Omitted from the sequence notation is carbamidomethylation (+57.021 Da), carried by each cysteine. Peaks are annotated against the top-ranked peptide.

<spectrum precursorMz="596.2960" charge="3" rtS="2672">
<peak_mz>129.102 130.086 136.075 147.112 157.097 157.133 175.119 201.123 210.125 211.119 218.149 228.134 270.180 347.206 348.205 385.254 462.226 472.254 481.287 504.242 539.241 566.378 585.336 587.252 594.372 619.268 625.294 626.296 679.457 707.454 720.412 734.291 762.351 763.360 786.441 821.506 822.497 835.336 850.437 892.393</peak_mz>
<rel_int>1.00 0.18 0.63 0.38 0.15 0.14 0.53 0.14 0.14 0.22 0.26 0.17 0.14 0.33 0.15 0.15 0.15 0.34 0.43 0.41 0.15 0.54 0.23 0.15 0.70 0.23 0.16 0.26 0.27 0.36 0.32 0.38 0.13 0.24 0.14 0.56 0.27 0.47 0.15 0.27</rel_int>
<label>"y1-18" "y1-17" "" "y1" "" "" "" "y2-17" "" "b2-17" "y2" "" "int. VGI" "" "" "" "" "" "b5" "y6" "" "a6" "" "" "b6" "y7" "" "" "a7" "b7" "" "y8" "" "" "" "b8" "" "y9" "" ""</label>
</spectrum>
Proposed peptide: ARPVGILNMTDDGGGDAK
Est. probability: 0.99
Mods: none | Chemical formula: C73H123N23O27S | Calculated monoisotopic mass: 1785.8679 Da | Error: -1.0 ppm | Order not shown by the fragments: A1-G5, G13-D16

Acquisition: The digest was prepared with trypsin. Which instrument and fragmentation? Q Exactive and HCD.